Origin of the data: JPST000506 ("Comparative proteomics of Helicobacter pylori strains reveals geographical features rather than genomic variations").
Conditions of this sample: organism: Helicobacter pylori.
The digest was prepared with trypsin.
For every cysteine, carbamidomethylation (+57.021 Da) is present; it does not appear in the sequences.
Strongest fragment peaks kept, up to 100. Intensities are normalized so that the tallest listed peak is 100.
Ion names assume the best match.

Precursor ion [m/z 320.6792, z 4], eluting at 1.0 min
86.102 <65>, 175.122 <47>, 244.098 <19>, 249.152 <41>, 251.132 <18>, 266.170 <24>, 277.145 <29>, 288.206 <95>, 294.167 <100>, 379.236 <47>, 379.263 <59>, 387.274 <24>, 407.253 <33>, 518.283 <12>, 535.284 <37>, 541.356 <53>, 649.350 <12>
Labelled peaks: 175.122 y1; 288.206 y2; 387.274 y3; 294.167 b2; 407.253 b3; 649.350 b5; 277.145 b2-17; 518.283 b4-17; 266.170 a2; 379.263 a3
First choice: RHIQNEDVLR, firm
Modified residues: none; Molecular formula: C53H90N20O17; Theoretical neutral mass: 1278.6793 Da; Intensity explained: 61%; Backbone bonds with an ion: 6 of 9; Protein match: Pyridoxine 5'-phosphate synthase (pdxJ, Q9ZJ29); Protein positions: 49-58; Species: Helicobacter pylori